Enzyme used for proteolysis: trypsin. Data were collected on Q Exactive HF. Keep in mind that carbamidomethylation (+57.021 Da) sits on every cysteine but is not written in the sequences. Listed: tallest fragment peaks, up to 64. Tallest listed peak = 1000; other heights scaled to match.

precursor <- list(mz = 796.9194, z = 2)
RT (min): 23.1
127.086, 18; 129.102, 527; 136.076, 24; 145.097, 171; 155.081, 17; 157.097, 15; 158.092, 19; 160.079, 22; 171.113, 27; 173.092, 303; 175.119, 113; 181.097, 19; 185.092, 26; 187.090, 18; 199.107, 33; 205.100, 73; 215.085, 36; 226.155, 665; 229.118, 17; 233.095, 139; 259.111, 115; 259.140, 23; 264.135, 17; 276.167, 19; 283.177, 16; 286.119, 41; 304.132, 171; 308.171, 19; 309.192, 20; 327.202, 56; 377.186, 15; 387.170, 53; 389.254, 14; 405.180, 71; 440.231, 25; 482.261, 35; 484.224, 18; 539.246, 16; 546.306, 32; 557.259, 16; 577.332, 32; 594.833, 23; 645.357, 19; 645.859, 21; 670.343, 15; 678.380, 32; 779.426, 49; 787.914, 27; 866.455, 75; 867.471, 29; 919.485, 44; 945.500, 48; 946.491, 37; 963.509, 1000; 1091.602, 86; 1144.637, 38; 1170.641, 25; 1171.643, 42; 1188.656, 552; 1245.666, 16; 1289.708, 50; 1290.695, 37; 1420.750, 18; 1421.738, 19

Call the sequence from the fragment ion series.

The precursor ion (m/z 796.9194, charge 2+) has a neutral mass of 1591.824 Da.

Take water plus a proton (19.018) as the start and read the y series from the C-terminus:
y1 175.119: +156.101 = R
y2 276.167: +101.048 = T
y3 389.254: +113.087 = L/I
y5 577.332: +188.078 = a gap (could be G + M, or S + T, in either order)
y6 678.380: +101.048 = T
y7 779.426: +101.046 = T
y8 866.455: +87.029 = S
y9 963.509: +97.054 = P
y10 1091.602: +128.093 = K
y11 1188.656: +97.054 = P
y12 1289.708: +101.052 = T
y13 1420.750: +131.042 = M
What remains between the final y ion and the whole peptide (MH+)? 172.08 = a gap (could be A + T, in either order)

b-ion series, N-terminus onward, starting at 1.007 (a proton):
b2 173.092: +172.085 = a gap (could be A + T, in either order)
b3 304.132: +131.040 = M
b4 405.180: +101.048 = T

What the steps support is <gap 172.085>MTPKPSTT<gap 188.078>LTR; they leave the rest open. Mass does not tell L from I, so L stands for either.

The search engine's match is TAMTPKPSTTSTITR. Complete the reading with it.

TA weighs 172.085, for the gap of 172.085.
ST weighs 188.080, for the gap of 188.078.
Peptide mass: 1591.824 Da (calculated).

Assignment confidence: very strong, 99%
Fragment ions:
175.119  y1
276.167  y2
389.254  y3
577.332  y5
678.380  y6
779.426  y7
866.455  y8
963.509  y9
482.261  y9^2
1091.602  y10
546.306  y10^2
1188.656  y11
594.833  y11^2
1289.708  y12
645.357  y12^2
1420.750  y13
173.092  b2
304.132  b3
405.180  b4
158.092  y1-NH3
259.140  y2-NH3
945.500  y9-H2O
946.491  y9-NH3
1170.641  y11-H2O
155.081  b2-H2O
286.119  b3-H2O
387.170  b4-H2O
484.224  b5-H2O
145.097  a2
377.186  a4
787.914  prec-H2O^2
157.097  PS-CO internal
171.113  TP-CO internal
181.097  TP-H2O internal
185.092  PS internal
199.107  TP internal
205.100  MT-CO internal
215.085  MT-H2O internal
226.155  PK internal
233.095  MT internal
309.192  TPK-H2O internal
327.202  TPK internal
645.859  y12^2 isotope